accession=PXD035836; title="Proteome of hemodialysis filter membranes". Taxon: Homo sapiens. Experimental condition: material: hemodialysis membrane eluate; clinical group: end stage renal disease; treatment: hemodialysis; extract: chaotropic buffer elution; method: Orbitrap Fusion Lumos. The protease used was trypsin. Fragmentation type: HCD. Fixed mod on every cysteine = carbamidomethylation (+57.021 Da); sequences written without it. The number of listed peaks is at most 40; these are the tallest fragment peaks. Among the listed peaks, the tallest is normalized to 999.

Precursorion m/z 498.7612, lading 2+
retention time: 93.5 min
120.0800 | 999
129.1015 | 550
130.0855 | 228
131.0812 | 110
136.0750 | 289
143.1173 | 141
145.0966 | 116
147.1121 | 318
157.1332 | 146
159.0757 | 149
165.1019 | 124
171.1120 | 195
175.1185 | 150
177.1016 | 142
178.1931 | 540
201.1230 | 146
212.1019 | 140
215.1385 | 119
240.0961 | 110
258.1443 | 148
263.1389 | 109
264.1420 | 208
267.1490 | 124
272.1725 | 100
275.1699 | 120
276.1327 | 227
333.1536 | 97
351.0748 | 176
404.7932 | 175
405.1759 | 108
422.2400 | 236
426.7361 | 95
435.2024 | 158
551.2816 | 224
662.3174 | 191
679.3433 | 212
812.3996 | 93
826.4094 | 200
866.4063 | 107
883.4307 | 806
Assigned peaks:
120.0800	Imm-F
129.1015	y1-H2O
130.0855	y1-NH3
143.1173	a2
147.1121	y1
171.1120	b2
258.1443	y2-NH3
275.1699	y2
276.1327	internal FQ
333.1536	internal GFQ
405.1759	internal FQE
422.2400	y3
551.2816	y4
662.3174	y5-NH3
679.3433	y5
826.4094	y6
866.4063	y7-NH3
883.4307	y7
Rank 1: LGFQEFQK
Probability: 0.99
Calculated mass: 995.5076 Da; Precursor error: +0.2 ppm; Matched intensity: 59%; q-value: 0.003; Source protein: Spectrin beta chain, erythrocytic (SPTB, P11277); Protein positions: 1168-1175; Protein's organism: Homo sapiens; Measured neutral mass: 995.508 Da; Termini: one end was not made by the enzyme; Order not fixed by the main ion series: none